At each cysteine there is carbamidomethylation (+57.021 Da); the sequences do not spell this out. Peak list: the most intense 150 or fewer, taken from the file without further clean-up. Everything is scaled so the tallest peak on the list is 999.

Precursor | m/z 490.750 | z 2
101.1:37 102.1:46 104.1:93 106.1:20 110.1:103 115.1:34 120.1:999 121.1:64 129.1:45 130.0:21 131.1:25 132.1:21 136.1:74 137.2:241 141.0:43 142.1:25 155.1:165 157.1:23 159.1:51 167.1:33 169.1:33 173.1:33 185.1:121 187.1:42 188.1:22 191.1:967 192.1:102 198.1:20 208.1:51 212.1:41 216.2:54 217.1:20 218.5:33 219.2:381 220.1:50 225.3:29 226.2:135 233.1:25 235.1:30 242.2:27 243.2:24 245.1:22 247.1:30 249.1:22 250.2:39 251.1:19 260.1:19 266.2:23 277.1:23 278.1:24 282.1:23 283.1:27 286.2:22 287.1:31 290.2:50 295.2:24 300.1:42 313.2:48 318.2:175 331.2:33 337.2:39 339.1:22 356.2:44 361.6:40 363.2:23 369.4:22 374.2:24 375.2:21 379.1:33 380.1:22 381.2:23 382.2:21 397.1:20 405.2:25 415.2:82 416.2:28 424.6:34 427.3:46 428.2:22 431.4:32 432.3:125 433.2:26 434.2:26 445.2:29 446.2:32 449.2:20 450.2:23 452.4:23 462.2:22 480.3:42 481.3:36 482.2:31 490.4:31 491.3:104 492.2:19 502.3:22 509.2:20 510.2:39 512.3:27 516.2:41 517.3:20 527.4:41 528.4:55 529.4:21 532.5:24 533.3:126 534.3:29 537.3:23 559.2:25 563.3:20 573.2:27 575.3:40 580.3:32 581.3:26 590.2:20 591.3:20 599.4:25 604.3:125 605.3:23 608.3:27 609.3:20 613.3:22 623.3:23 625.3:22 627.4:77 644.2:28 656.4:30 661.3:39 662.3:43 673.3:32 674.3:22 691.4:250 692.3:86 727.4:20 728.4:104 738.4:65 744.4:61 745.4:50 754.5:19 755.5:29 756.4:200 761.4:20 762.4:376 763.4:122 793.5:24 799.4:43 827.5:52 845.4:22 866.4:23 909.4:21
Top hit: AFASATNYK[Label:13C(6)15N(2)]
Estimated confidence: 0.99
Formula: C38[13C]6H65N9[15N]2O14 | Intensity explained: 50% | Cleavages seen: 7 of 8 | Protein: Zinc finger protein 143 (ZNF143, P52747) | Protein positions: 367-375 | Taxon: Homo sapiens
What each peak is: 120.1: imm F, 191.1: a2, 219.2: b2, 762.4: y7, 691.4: y6, 137.2: y1-H2O, 318.2: y2, 155.1: y1, 533.3: y4, 432.3: y3, 604.3: y5, 763.4: y7 iso1, 692.3: y6 iso1, 415.2: y3-NH3, 136.1: imm Y, 744.4: y7-H2O, 290.2: b3, 673.3: y6-H2O, 534.3: y4 iso1, 416.2: y3-NH3 iso1, 433.2: y3 iso1, 605.3: y5 iso1

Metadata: Organism of origin: Homo sapiens. Recorded on Orbitrap Fusion. Low-resolution MS/MS; allow 0.5 m/z on fragment masses.